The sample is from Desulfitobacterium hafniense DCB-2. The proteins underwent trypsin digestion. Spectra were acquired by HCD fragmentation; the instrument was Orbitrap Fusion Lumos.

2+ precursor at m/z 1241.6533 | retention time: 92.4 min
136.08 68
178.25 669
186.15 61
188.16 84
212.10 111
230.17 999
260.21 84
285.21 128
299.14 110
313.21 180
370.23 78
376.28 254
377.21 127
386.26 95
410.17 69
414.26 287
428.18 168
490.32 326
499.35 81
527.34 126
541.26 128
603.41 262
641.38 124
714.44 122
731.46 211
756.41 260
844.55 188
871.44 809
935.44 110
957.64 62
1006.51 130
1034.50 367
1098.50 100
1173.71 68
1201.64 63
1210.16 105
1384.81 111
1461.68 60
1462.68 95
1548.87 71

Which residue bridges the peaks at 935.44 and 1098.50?
The gap amounts to 163.06; the matching residue is tyrosine (Y) at residue mass 163.06.

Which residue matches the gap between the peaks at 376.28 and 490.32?
Peak-to-peak difference 114.04; matches asparagine (N), residue mass 114.04.

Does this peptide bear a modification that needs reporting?
Yes. Mods: a TMT 6/10/11-plex tag on the N-terminus, oxidation on M1 and a TMT 6/10/11-plex tag on K17.

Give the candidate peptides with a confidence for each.
(+229.16)-M(+15.99)TINDDYPNSEIIQLNK(+229.16), very high

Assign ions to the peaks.
136.08: Imm-Y, 230.17: cleaved tag, 299.14: int. PNS, 376.28: y1, 377.21: b1, 414.26: b2-CH4SO, 428.18: int. PNSE, 490.32: y2, 527.34: b3-CH4SO, 541.26: int. PNSEI, 603.41: y3, 641.38: b4-CH4SO, 714.44: y4-NH3, 731.46: y4, 756.41: b5-CH4SO, 844.55: y5, 871.44: b6-CH4SO, 935.44: b6, 957.64: y6, 1034.50: b7-CH4SO, 1098.50: b7, 1173.71: y8, 1384.81: y10, 1461.68: b11-CH4SO, 1462.68: b11-CH4SO 13C

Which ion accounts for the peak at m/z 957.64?
Assignment for m/z 957.64: y6, i.e. the last 6 residues (IIQLNK), charge 1+.

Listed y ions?
y1, y2, y3, y4, y5, y6, y8 and y10.